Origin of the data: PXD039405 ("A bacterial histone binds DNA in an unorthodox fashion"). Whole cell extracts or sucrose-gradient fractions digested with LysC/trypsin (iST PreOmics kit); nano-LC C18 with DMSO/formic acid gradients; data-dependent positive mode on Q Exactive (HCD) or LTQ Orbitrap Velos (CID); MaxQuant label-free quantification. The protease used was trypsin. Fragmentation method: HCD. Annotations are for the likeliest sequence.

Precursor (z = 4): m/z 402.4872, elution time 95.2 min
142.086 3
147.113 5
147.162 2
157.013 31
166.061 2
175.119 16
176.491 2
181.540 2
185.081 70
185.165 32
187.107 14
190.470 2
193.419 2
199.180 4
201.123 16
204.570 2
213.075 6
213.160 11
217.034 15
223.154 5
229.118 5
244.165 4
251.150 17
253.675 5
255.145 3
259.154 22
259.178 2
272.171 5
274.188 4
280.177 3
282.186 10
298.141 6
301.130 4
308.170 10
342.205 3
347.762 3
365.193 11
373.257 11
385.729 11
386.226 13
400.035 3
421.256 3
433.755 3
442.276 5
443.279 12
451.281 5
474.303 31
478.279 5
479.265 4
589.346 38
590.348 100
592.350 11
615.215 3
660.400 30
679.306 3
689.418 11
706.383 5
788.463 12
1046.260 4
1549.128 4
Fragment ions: 175.119: y(1) | 274.188: y(2) | 308.170: int GIH | 342.205: int IID | 365.193: b(4) | 373.257: y(3) | 385.729: y(6)-H2O²⁺ | 386.226: y(6)-NH3²⁺ | 421.256: int GIHI | 442.276: y(7)-H2O²⁺ | 451.281: y(7)²⁺ | 474.303: y(4) | 478.279: b(5) | 660.400: y(5) | 706.383: b(7) | 788.463: y(6)
Call: GGIHIIDLQK(cm)TVVR
Estimated probability: 75%
Precursor neutral mass: 1605.920 Da